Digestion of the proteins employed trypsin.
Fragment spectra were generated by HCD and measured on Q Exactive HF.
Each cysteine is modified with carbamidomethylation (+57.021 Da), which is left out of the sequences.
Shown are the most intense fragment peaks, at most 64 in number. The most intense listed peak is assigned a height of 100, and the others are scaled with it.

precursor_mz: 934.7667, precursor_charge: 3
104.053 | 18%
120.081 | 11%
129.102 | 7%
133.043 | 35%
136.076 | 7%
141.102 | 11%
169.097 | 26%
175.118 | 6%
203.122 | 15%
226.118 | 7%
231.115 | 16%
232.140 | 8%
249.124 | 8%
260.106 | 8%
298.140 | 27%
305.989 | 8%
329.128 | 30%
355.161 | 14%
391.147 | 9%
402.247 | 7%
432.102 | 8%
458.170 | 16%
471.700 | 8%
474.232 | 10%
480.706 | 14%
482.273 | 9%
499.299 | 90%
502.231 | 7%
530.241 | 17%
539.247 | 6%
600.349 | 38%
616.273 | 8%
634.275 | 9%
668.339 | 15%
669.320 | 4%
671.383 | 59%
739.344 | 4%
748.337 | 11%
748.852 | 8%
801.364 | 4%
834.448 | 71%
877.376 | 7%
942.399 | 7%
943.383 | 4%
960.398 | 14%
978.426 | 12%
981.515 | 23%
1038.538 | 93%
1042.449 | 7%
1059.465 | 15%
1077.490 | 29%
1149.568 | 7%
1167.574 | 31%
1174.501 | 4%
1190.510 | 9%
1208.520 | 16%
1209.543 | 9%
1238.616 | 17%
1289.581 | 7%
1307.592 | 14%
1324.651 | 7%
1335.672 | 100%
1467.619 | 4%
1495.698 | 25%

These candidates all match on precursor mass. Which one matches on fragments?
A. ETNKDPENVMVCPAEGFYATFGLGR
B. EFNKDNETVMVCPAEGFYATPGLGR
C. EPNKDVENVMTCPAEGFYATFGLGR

B: EFNKDNETVMVCPAEGFYATPGLGR. The number of matched b and y ions is 3 for A, 23 for B and 3 for C.

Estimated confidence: 0.99
Annotation: imm. M (104.05), imm. F (120.08), imm. C(cam) (133.04), imm. Y (136.08), internal PA-CO (141.10), internal PA (169.10), y(1) (175.12), internal VM-CO (203.12), internal VM (231.12), y(2) (232.14), a(2) (249.12), internal VC (260.11), internal PAE (298.14), internal CPA (329.13), internal PAEG (355.16), internal MVC (391.15), y(4) (402.25), internal CPAE (458.17), b(8)-H2O^2+ (480.71), y(5)-NH3 (482.27), y(5) (499.30), b(4)-NH3 (502.23), b(9)-H2O^2+ (530.24), b(9)^2+ (539.25), y(6) (600.35), b(5)-H2O (616.27), b(5) (634.28), y(13)^2+ (668.34), y(7) (671.38), y(14)-H2O^2+ (739.34), b(6) (748.34), y(8) (834.45), b(7) (877.38), b(8)-H2O (960.40), b(8) (978.43), y(9) (981.52), y(10) (1038.54), b(9)-H2O (1059.47), b(9) (1077.49), y(11)-H2O (1149.57), y(11) (1167.57), b(10)-H2O (1190.51), b(10) (1208.52), y(12) (1238.62), b(11)-H2O (1289.58), b(11) (1307.59), y(13) (1335.67), b(12) (1467.62), y(14) (1495.70)